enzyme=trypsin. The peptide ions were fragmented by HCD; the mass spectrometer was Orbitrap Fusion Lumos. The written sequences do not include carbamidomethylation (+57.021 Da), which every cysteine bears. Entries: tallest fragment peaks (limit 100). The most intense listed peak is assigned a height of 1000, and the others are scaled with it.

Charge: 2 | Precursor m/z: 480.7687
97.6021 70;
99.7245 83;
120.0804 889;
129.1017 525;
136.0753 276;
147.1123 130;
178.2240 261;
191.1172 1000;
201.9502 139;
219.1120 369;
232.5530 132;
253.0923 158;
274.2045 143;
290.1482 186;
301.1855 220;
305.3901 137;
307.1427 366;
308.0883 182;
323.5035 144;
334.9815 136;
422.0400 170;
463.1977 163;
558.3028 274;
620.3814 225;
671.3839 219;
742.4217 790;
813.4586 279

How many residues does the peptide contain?
A total of 9 residues.

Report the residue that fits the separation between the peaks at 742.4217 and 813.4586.
The residue mass of alanine (A) is 71.0371, which matches the gap of 71.0369.

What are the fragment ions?
mz,ion
147.11,y1 +K
301.19,y3 +GP
558.30,y5 +AW
671.38,y6 +L
742.42,y7 +A
813.46,y8 +A
219.11,b2 +FA
290.15,b3 +A
129.10,y1-H2O
191.12,a2
120.08,immonium F

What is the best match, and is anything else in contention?
FAALAWGPK [near certain]

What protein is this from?
Hydrolase, alpha/beta fold family protein (MSMEG_1998, A0QTX4), residues 16 to 24.

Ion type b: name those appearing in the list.
b2 and b3.

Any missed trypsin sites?
No site was missed.

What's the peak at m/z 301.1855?
The ion observed at m/z 301.1855 is y3. It represents the last 3 residues (GPK), charge 1+.